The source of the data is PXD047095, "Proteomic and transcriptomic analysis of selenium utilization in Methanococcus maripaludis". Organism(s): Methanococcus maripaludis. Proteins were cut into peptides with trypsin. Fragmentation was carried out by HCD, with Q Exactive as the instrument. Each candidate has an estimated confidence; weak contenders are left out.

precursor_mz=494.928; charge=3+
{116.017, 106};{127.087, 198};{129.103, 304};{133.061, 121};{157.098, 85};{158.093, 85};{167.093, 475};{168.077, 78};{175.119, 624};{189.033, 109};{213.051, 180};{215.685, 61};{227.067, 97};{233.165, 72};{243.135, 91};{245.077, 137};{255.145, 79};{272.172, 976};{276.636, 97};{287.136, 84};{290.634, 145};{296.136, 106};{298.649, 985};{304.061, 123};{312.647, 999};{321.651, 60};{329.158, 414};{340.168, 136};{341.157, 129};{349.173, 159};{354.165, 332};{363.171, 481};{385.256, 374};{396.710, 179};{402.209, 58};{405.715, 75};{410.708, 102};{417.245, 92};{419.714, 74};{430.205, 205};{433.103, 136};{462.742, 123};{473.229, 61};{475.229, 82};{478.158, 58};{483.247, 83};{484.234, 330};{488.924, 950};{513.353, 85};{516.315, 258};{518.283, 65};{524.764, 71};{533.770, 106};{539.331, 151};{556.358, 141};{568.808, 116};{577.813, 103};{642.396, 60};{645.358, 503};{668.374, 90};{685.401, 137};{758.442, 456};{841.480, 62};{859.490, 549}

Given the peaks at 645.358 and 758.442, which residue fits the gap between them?
A gap of 113.084 fits leucine or isoleucine (L/I), residue mass 113.084.

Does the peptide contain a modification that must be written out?
Yes. To be listed: carbamidomethylation on H5.

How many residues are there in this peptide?
Length: 12 residues.

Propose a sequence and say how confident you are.
#1 RGDTH(cam)TIEVLER [fairly high, 90%]

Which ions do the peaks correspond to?
158.093 (y1-NH3); 175.119 (y1); 243.135 (int(IE)); 287.136 (y2-NH3); 296.136 (int(TH(cam))); 312.647 (b5 2+); 329.158 (b3); 354.165 (b6-H2O 2+); 363.171 (b6 2+); 402.209 (a4); 410.708 (b7-H2O 2+); 417.245 (y3); 419.714 (b7 2+); 430.205 (b4); 475.229 (b8-H2O 2+); 484.234 (b8 2+); 488.924 (parent-H2O 3+); 516.315 (y4); 518.283 (y8-H2O 2+); 524.764 (b9-H2O 2+); 533.770 (b9 2+); 568.808 (y9-H2O 2+); 577.813 (y9 2+); 645.358 (y5); 758.442 (y6); 841.480 (y7-H2O); 859.490 (y7)

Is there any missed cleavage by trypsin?
Missed after R1; count 1.

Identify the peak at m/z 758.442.
The m/z 758.442 peak is y6, meaning the last 6 residues (IEVLER), charge 1+.